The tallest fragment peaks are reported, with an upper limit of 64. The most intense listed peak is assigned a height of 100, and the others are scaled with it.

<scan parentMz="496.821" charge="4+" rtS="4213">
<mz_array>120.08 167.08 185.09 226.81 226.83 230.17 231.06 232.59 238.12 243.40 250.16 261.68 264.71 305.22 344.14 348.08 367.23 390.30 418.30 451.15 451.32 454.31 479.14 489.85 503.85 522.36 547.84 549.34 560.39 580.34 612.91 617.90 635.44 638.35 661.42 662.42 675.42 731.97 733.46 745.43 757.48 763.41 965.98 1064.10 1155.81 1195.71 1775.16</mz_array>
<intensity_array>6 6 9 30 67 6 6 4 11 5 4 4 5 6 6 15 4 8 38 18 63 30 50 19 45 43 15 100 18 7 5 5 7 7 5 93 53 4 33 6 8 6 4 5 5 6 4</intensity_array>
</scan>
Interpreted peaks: [(451.32, "y1"), (522.36, "y2"), (261.68, "y2(2+)"), (635.44, "y3"), (418.30, "b1"), (454.31, "b3(2+)"), (503.85, "b4(2+)"), (560.39, "b5(2+)"), (617.90, "b6(2+)"), (675.42, "b7(2+)"), (390.30, "a1"), (344.14, "internal LN[Deamidated]D"), (305.22, "whole tag")]
First choice: [TMTpro]-LK[TMTpro]GVLN[Deamidated]DLAK[TMTpro]
Estimated confidence: near certain, 98%
Explained intensity: 36%; Bonds covered: 8 of 9; Observed mass: 1983.255 Da; Order not fixed by the main ion series: K2-G3

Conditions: The peptides result from digestion with trypsin. Instrument for these spectra: Orbitrap Fusion Lumos.